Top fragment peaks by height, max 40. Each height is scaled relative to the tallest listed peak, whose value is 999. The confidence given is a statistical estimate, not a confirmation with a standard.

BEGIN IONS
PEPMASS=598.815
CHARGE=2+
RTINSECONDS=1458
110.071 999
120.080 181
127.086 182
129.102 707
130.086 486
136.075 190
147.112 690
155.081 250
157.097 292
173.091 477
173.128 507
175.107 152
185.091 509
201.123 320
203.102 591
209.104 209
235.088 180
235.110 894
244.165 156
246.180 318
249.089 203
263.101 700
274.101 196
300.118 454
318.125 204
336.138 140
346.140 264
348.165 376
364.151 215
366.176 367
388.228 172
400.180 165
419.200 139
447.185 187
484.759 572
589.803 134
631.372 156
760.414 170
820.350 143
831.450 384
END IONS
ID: EVHAEAGSGLVK (prob. 99%)
PTMs: none; Molecular formula: C51H85N15O18; Matched intensity: 44%; Measured neutral mass: 1195.615 Da; Order not fixed by the main ion series: E1-V2, A6-L10
Assignments: 110.071 [imm. H], 129.102 [y1-H2O], 130.086 [y1-NH3], 147.112 [y1], 201.123 [a2], 246.180 [y2], 348.165 [b3-H2O], 366.176 [b3], 419.200 [b4-H2O], 484.759 [y10²⁺], 589.803 [parent-H2O²⁺], 631.372 [y7], 760.414 [y8], 820.350 [b9-H2O], 831.450 [y9]

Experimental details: The digesting enzyme was trypsin. Instrument = Q Exactive; fragmentation = HCD.